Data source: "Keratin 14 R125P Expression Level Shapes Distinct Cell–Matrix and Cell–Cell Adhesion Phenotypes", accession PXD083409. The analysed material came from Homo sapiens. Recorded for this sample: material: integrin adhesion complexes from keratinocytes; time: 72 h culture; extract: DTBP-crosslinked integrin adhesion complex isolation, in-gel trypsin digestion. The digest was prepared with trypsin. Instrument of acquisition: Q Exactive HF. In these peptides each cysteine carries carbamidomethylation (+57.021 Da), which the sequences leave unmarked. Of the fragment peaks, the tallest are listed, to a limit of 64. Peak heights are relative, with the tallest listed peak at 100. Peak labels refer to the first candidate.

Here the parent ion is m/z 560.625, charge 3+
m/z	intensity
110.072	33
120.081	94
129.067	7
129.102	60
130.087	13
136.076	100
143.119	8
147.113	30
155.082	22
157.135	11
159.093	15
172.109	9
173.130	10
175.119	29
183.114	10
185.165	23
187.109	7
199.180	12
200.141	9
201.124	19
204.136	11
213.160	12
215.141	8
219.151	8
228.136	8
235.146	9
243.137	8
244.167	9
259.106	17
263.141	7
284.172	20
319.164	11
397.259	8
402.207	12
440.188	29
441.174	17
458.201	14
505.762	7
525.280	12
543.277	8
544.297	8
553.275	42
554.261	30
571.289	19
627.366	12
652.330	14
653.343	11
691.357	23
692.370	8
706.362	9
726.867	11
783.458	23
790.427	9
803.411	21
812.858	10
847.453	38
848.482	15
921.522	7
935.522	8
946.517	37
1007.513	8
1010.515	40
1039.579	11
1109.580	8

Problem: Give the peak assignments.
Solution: y1 147.113 | y2 284.172 | y3 397.259 | y4 544.297 | y5 691.357 | y6 790.427 | y7 847.453 | y8 1010.515 | y8 2+ 505.762 | y9 1109.580 | b5 458.201 | b6 571.289 | y1-H2O 129.102 | y1-NH3 130.087 | y5-CH4SO 627.366 | y7-CH4SO 783.458 | y8-CH4SO 946.517 | b5-H2O 440.188 | b5-NH3 441.174 | b6-H2O 553.275 | b6-NH3 554.261 | a2 172.109 | internal IV-CO 185.165 | internal NI-CO 200.141 | internal IV 213.160 | internal NI 228.136 | internal VY-CO 235.146 | internal SGN 259.106 | internal VY 263.141 | immonium H 110.072 | immonium F 120.081 | immonium Y 136.076

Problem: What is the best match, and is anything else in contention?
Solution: {"QASGNIVYGVFM(+15.99)LHK": "high, 99%"}

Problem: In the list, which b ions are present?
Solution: b5 and b6.

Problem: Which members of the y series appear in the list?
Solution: y1, y2, y3, y4, y5, y6, y7, y8 and y9.

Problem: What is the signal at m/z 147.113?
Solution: The signal at m/z 147.113 is annotated y1: the last residue (K), charge 1+.